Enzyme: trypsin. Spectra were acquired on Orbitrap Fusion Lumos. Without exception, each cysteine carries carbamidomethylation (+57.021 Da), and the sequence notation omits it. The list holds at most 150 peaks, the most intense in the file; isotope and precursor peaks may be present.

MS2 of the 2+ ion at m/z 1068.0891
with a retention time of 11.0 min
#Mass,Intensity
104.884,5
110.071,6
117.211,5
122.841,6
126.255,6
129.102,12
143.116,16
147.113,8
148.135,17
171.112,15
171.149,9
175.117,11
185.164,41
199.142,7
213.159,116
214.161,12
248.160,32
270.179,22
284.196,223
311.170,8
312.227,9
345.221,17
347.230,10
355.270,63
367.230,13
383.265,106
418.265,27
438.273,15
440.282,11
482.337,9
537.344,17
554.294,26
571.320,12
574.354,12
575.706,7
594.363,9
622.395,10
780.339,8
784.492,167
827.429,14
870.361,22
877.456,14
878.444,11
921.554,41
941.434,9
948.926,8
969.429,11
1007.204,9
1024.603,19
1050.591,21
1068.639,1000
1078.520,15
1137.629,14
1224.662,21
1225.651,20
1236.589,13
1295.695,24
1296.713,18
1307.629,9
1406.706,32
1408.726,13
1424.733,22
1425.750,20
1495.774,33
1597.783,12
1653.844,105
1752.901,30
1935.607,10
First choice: VLAVVGTAEASSEHPLGVAVTK (prob. 99%)
Elemental formula: C94H159N25O31; Mass error: +0.1 ppm; Explained intensity: 48%; Bond coverage: 17 of 21; Neutral mass: 2134.164 Da; Order not shown by the fragments: V1-L2, G6-T7, P15-L16, G17-V18
Peak annotations: y(1) = 147.113 | y(2) = 248.160 | y(3) = 347.230 | y(4) = 418.265 | y(6) = 574.354 | y(8) = 784.492 | y(9) = 921.554 | y(10) = 1050.591 | y(11) = 1137.629 | y(12) = 1224.662 | y(13) = 1295.695 | y(14) = 1424.733 | y(15) = 1495.774 | y(17) = 1653.844 | y(17)++ = 827.429 | y(18) = 1752.901 | b(2) = 213.159 | b(3) = 284.196 | b(4) = 383.265 | b(5) = 482.337 | y(1)-H2O = 129.102 | y(14)-H2O = 1406.706 | b(7)-H2O = 622.395 | a(2) = 185.164 | a(4) = 355.270 | int AV-CO = 143.116 | int AV = 171.112 | int VV-CO = 171.149 | int VV = 199.142 | int AVV = 270.179 | int PLGV = 367.230 | int PLGVA = 438.273 | imm. H = 110.071 | b(2) 13C = 214.161